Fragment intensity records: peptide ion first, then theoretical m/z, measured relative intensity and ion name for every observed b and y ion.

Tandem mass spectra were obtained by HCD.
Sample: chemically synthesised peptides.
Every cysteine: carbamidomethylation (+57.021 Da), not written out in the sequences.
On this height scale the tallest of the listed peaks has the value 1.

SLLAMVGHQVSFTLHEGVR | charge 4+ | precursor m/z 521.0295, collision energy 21
175.12(0.01) y1
201.12(0.22) b2
299.16(0.02) y5 2+
314.21(0.07) b3
385.24(0.02) b4
460.25(0.01) y4
489.59(0.04) y13 3+
522.61(0.07) y14 3+
523.27(0.04) y9 2+
566.29(0.16) y15 3+
572.81(0.01) y10 2+
589.97(0.44) y16 3+
597.31(0.01) y5
615.35(0.01) b6
627.66(1.00) y17 3+
636.84(0.01) y11 2+
705.37(0.01) y12 2+
733.88(0.03) y13 2+
783.41(0.01) y14 2+
848.93(0.01) y15 2+

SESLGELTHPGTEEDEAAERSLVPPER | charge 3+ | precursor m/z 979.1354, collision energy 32
175.12(0.33) y1
217.08(0.15) b2
304.11(0.12) b3
304.16(0.06) y2
477.28(0.07) y8 2+
498.27(0.23) y4
603.26(0.06) b6
612.84(0.10) y11 2+
677.36(0.17) y12 2+
716.35(0.07) b7
799.39(0.07) y14 2+
817.39(0.07) b8
942.95(0.15) y17 2+
954.45(0.13) b9
991.48(1.00) y18 2+
1051.51(0.14) b10
1060.01(0.16) y19 2+
1110.53(0.17) y20 2+

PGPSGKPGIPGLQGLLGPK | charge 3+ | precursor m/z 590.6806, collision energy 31
147.11(0.01) y1
155.08(0.19) b2
244.17(0.02) y2
252.13(0.01) b3
301.19(0.05) y3
311.17(0.01) b7 2+
339.17(0.02) b4
339.68(0.01) b8 2+
356.72(0.01) y7 2+
396.22(0.26) b9 2+
413.26(0.01) y8 2+
414.27(0.03) y4
444.75(0.03) b10 2+
473.26(0.03) b11 2+
490.30(1.00) y10 2+
524.28(0.09) b6
527.36(0.01) y5
529.80(0.04) b12 2+
546.84(0.01) y11 2+
584.38(0.12) y6
593.83(0.02) b13 2+
621.34(0.01) b7
622.34(0.01) b14 2+
623.88(0.03) y13 2+
678.36(0.02) b8
678.89(0.01) b15 2+
687.93(0.01) y14 2+
712.44(0.10) y7
716.44(0.03) y15 2+
735.43(0.01) b16 2+
759.95(0.05) y16 2+
763.94(0.01) b17 2+
791.44(0.30) b9
808.48(0.21) y17 2+
825.52(0.03) y8
836.99(0.34) y18 2+
882.54(0.09) y9
945.52(0.01) b11
979.59(0.31) y10
1058.60(0.01) b12
1149.70(0.01) y12
1246.75(0.07) y13

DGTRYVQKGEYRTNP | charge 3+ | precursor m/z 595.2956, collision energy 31
116.07(0.30) y1
173.06(0.04) b2
346.67(0.06) b6 2+
430.20(0.06) b4
482.75(0.16) y8 2+
487.26(0.05) y4
503.26(0.15) b9 2+
567.78(0.10) b10 2+
593.27(0.16) b5
596.31(0.73) y10 2+
650.33(0.25) y5
692.34(0.44) b6
779.37(0.11) y6
820.39(0.54) b7
834.91(0.23) b14 2+
834.93(0.23) y14 2+
836.39(1.00) y7
948.49(0.05) b8
964.48(0.24) y8
1092.54(0.04) y9